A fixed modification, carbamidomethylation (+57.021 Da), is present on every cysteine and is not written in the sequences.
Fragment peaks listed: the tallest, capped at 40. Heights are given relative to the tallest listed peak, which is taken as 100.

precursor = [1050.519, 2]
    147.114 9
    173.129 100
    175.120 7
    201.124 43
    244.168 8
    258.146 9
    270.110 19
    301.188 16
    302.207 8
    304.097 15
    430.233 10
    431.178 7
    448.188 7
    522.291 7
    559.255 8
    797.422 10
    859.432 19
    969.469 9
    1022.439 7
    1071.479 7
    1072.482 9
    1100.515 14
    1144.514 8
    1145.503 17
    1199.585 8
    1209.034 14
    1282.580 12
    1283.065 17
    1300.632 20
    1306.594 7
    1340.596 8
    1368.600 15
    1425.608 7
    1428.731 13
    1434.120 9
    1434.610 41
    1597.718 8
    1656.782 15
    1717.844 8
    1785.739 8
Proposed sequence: no confident match

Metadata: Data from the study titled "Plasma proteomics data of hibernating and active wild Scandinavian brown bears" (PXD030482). The sample material stems from Ursus arctos arctos. Sample conditions: material: blood plasma (EDTA); extract: 50K MWCO filter permeate. Proteolysis was carried out with trypsin. Which instrument and fragmentation? Q Exactive HF and HCD.